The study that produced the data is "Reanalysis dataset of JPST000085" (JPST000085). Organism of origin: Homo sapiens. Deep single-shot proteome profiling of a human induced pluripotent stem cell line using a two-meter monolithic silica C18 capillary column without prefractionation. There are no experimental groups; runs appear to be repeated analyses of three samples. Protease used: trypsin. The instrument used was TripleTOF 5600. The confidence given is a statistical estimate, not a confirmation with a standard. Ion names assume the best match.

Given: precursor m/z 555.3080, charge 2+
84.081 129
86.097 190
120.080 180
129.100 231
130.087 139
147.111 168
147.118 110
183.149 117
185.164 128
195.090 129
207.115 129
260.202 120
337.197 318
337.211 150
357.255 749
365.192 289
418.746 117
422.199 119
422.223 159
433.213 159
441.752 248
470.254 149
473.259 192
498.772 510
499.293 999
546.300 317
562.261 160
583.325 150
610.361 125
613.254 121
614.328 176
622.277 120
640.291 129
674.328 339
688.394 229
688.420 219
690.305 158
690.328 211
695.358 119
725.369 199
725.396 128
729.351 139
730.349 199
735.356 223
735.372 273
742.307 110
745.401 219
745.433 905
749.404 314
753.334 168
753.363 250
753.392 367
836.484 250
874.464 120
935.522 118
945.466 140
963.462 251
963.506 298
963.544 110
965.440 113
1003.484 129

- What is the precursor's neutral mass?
  1108.601 Da, where the mass equals 2 times (m/z − 1.00728).

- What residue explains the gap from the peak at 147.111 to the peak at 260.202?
  Measured gap 113.091 versus residue mass 113.084: a match to leucine or isoleucine (L/I).

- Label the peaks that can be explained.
  147.111 y1+ +K, 260.202 y2+ +L, 357.255 y3+ +P, 688.394 y6+ +PSF, 745.433 y7+ +G, 441.752 y8++ +H, 470.254 y9++ +G, 498.772 y10++ +G, 365.192 b4+, 422.223 b5+ +G, 753.363 b8+ +PSF, 963.506 b10+ +PL, 130.087 y1-NH3+, 735.356 b8-H2O+, 473.259 b10-H2O++, 337.197 a4+, 546.300 precursor-H2O++, 84.081 imm(K-NH3), 86.097 imm(L/I), 120.080 imm(F)

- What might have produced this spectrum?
  1. LGGHGPSFPLK | firm